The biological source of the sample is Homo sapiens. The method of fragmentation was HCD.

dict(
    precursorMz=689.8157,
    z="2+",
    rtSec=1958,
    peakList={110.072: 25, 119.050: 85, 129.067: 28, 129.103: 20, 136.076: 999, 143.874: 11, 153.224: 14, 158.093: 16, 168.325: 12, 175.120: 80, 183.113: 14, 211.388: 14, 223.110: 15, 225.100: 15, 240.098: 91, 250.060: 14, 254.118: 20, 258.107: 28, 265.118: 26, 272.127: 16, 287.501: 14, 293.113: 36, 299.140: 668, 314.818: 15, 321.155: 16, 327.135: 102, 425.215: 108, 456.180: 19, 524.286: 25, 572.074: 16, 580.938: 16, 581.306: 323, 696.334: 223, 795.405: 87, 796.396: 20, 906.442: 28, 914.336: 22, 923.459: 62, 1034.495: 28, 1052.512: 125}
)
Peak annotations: 175.12 y1 +R, 425.22 y3 +SY, 524.29 y4 +V, 581.31 y5 +G, 696.33 y6 +D, 795.41 y7 +V, 923.46 y8 +Q, 1052.51 y9 +E, 327.14 b2 +YY, 456.18 b3 +E, 158.09 y1-NH3, 321.16 y2-NH3, 906.44 y8-NH3, 1034.50 y9-H2O, 299.14 a2, 265.12 internal YE-CO, 272.13 internal VDG, 293.11 internal YE, 136.08 imm. Y
Peptide: YYEQVDGVSYR (confidence 99%)
Modified residues: none
Chemical formula: C62H87N15O21
Intensity explained: 85%
Protein: Torsin-1B (TOR1B, O14657)
Protein's organism: Homo sapiens
Precursor neutral mass: 1377.617 Da
Residues whose order the peaks leave open: S9-Y10